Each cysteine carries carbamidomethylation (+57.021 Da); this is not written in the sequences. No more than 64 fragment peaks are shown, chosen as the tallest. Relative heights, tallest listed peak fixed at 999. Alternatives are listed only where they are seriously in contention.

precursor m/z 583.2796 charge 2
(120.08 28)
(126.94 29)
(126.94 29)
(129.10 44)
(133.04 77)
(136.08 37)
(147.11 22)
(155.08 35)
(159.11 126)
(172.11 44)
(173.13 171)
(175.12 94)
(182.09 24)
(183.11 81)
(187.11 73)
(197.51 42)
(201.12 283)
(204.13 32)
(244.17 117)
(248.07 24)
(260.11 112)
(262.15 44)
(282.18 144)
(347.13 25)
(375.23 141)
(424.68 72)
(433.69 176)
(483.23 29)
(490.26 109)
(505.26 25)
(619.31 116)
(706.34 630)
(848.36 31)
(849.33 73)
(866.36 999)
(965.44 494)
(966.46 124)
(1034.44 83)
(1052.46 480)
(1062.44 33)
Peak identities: imm(C(cam)) 133.04 | internal-SV-28 159.11 | a2 173.13 | y1 175.12 | b2-18 183.11 | internal-SV 187.11 | b2 201.12 | internal-CS 248.07 | internal-VC 260.11 | y2 262.15 | b3-18 282.18 | internal-SVC 347.13 | y3 375.23 | y7-18(2+) 424.68 | y7(2+) 433.69 | y4 490.26 | y5 619.31 | y6 706.34 | y7-18 848.36 | y7-17 849.33 | y7 866.36 | y8 965.44 | y9-18 1034.44 | y9 1052.46
Ranking:
1. ISVCSEDLSR: 99%
Modified residues: only the fixed ones
Chemical formula: C46H80N14O19S
Theoretical neutral mass: 1164.5445 Da
Error: +0.1 ppm
Matched intensity: 87%
Bonds covered: 9 of 9
Protein: Guanine nucleotide-binding protein subunit gamma (Gng11, A0A2B4SQW7)
Taxon: Stylophora pistillata
Observed mass: 1164.545 Da

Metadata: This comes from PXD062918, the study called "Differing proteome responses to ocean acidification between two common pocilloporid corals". The sample derives from Stylophora pistillata. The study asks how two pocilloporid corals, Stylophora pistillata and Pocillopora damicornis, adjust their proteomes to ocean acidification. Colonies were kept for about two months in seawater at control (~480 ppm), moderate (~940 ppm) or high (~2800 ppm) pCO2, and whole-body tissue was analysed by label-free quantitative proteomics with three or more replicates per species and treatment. Experimental condition: material: whole body tissue; treatment: seawater pCO2 ~940 ppm; time: 62 days; medium: seawater at 28 C; method: Q Exactive HF, label-free. The protein sample was treated with trypsin for digestion. Fragmented by HCD.